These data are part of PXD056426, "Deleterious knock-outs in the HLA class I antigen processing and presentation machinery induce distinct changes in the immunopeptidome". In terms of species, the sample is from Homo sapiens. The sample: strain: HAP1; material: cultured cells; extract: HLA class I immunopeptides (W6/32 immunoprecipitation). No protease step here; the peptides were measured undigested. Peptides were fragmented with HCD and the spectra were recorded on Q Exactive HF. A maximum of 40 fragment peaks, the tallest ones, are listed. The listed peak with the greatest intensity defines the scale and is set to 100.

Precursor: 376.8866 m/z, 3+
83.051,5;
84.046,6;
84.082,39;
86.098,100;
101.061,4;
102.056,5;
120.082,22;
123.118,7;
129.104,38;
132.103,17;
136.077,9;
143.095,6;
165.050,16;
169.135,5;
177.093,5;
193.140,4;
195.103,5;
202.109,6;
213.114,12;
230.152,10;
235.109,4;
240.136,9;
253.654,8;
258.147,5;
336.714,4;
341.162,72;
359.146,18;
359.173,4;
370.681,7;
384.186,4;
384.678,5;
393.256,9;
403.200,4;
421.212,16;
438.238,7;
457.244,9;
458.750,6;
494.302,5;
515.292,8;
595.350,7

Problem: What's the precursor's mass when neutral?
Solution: The expression (m/z − 1.00728) × 3 evaluates to 1127.638 Da.

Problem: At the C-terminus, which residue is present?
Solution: The residue is leucine or isoleucine (L/I).

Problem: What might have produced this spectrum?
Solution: KEYITKFSL, 99%

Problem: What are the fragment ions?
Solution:
  84.046 E-H2O immonium
  84.082 K-NH3 immonium
  86.098 L/I immonium
  102.056 E immonium
  120.082 F immonium
  132.103 y1
  136.077 Y immonium
  230.152 a2
  240.136 b2-H2O
  258.147 b2
  403.200 b3-H2O
  421.212 b3
  494.302 y4
  595.350 y5

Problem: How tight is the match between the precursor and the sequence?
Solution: Against the calculated m/z of 376.8815, the error is +13.5 ppm.

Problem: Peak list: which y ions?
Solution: y1, y4 and y5.